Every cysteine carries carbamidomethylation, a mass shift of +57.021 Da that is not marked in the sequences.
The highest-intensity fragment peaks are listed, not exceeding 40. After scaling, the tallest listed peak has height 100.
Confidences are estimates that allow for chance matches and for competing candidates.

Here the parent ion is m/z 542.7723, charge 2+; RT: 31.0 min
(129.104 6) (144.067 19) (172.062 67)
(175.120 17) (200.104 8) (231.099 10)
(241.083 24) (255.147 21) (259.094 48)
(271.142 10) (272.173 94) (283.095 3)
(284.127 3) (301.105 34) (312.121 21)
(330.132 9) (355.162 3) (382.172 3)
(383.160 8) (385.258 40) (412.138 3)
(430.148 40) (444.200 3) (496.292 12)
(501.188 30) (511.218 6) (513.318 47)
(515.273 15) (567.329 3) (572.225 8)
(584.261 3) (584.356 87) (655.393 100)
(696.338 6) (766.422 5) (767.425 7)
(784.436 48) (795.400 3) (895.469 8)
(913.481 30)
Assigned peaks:
m/z 175.120: y_1
m/z 272.173: y_2
m/z 385.258: y_3
m/z 513.318: y_4
m/z 584.356: y_5
m/z 655.393: y_6
m/z 784.436: y_7
m/z 913.481: y_8
m/z 172.062: b_1
m/z 301.105: b_2
m/z 430.148: b_3
m/z 501.188: b_4
m/z 572.225: b_5
m/z 255.147: y_2-NH3
m/z 496.292: y_4-NH3
m/z 567.329: y_5-NH3
m/z 766.422: y_7-H2O
m/z 895.469: y_8-H2O
m/z 283.095: b_2-H2O
m/z 412.138: b_3-H2O
m/z 144.067: a_1
m/z 200.104: int. AQ
m/z 231.099: int. EE-CO
m/z 241.083: int. EE-H2O
m/z 259.094: int. EE
m/z 271.142: int. AAQ
m/z 312.121: int. EEA-H2O
m/z 330.132: int. EEA
Best hit: [+42.0106]-EEEAAQIPR, confident, 99%
Formula: C45H73N13O18; Mass error: +9.6 ppm; Share of listed intensity explained: 93%; Backbone bonds with an ion: 8 of 8; Protein match: Perilipin-5 (PLIN5, Q00G26); Residues: 3-11; Taxon: Homo sapiens; Neutral mass: 1083.530 Da; Order not shown by the fragments: none

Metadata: The sample derives from Homo sapiens. Fragment ions were generated by HCD.